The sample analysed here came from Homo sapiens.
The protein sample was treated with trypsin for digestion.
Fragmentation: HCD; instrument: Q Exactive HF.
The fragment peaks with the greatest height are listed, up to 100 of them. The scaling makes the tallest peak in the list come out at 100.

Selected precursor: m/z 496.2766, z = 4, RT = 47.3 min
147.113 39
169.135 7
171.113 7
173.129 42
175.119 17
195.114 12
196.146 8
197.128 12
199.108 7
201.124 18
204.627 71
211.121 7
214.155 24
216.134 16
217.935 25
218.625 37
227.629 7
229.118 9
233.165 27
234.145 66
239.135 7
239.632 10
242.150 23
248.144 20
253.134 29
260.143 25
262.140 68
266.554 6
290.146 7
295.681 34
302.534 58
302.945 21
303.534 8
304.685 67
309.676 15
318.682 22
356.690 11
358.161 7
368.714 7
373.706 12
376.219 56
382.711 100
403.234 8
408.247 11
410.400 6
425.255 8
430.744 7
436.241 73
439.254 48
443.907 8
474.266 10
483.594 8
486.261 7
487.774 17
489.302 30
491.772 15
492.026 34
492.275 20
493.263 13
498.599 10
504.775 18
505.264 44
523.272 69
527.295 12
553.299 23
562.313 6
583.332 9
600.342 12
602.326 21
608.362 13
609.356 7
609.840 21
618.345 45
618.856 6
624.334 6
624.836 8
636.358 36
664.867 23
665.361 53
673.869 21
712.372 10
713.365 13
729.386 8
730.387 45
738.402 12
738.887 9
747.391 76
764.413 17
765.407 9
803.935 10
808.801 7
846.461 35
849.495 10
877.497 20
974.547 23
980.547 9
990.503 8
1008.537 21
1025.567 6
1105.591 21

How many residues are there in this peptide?
18 residues long.

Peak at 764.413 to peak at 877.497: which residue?
Observed 113.084, residue mass 113.084, matched to leucine or isoleucine (L/I).

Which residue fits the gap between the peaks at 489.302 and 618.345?
Taking the difference yields 129.043, in agreement with glutamate (E), residue mass 129.043.

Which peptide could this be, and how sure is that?
- ARAHSIQIMKVEEIAASK (prob. 99%)

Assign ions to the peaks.
147.113 [y1] | 173.129 [SI-CO internal] | 201.124 [SI internal] | 211.121 [b2-NH3] | 214.155 [IQ-CO internal] | 216.134 [y2-H2O] | 218.625 [b4²⁺] | 229.118 [VE internal] | 234.145 [y2] | 242.150 [IQ internal] | 253.134 [b5-H2O²⁺] | 260.143 [MK internal] | 262.140 [b5²⁺] | 309.676 [y6²⁺] | 318.682 [b6²⁺] | 358.161 [VEE internal] | 373.706 [b7-H2O²⁺] | 376.219 [y4] | 382.711 [b7²⁺] | 408.247 [a4] | 430.744 [b8-NH3²⁺] | 436.241 [b4] | 439.254 [b8²⁺] | 487.774 [y9²⁺] | 489.302 [y5] | 491.772 [parent-H2O⁴⁺] | 492.026 [parent-NH3⁴⁺] | 492.275 [parent-NH3⁴⁺ iso1] | 498.599 [b13³⁺] | 504.775 [b9²⁺] | 505.264 [b5-H2O] | 523.272 [b5] | 553.299 [y10²⁺] | 600.342 [y6-H2O] | 608.362 [a6] | 609.356 [b11-H2O²⁺] | 609.840 [y11²⁺] | 618.345 [y6] | 636.358 [b6] | 664.867 [y12-H2O²⁺] | 665.361 [y12-NH3²⁺] | 673.869 [y12²⁺] | 729.386 [y7-H2O] | 738.887 [b13-NH3²⁺] | 747.391 [y7] | 764.413 [b7] | 765.407 [y14-NH3²⁺] | 803.935 [b14²⁺] | 846.461 [y8] | 877.497 [b8] | 974.547 [y9] | 980.547 [a9] | 1008.537 [b9] | 1105.591 [y10]

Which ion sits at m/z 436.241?
m/z 436.241: b4, the first 4 residues (ARAH), charge 1+.

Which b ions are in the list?
b4, b5, b6, b7, b8, b9, b13 and b14.

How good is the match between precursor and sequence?
Calculated m/z 496.2767 implies an error of -0.3 ppm.

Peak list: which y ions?
y1, y2, y4, y5, y6, y7, y8, y9, y10, y11 and y12.